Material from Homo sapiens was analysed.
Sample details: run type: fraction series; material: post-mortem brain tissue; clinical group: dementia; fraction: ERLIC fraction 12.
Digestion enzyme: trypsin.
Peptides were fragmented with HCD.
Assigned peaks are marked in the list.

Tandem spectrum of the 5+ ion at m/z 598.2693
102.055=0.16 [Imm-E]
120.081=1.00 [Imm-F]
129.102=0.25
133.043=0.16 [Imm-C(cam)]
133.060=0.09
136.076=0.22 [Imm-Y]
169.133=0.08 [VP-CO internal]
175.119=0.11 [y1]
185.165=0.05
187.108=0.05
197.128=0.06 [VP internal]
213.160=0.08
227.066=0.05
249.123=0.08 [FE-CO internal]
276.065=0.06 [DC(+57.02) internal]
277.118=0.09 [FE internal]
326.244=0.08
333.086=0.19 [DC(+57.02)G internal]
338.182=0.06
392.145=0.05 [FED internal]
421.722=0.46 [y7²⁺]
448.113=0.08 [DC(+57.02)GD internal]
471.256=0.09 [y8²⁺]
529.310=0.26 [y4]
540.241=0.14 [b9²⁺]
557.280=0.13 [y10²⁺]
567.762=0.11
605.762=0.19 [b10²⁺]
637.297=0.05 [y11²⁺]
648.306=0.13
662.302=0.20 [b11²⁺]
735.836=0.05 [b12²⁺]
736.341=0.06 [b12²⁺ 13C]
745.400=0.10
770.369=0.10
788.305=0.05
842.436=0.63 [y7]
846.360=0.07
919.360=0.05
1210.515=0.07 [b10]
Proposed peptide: YKDSAQRDDMIFEDC(+57.02)GDVPSEPKER (90%)
Modifications: carbamidomethylation on C15
Chemical formula: C124H191N35O47S2
Precursor error: +0.9 ppm
Matched intensity: 78%
From protein: Sodium/potassium-transporting ATPase subunit beta-1 (ATP1B1, P05026)
Protein positions: 112-136
Organism: Homo sapiens
Observed mass: 2986.310 Da
Order not fixed by the main ion series: Y1-D9, E13-D14, G16-D17, P19-E21, P22-E24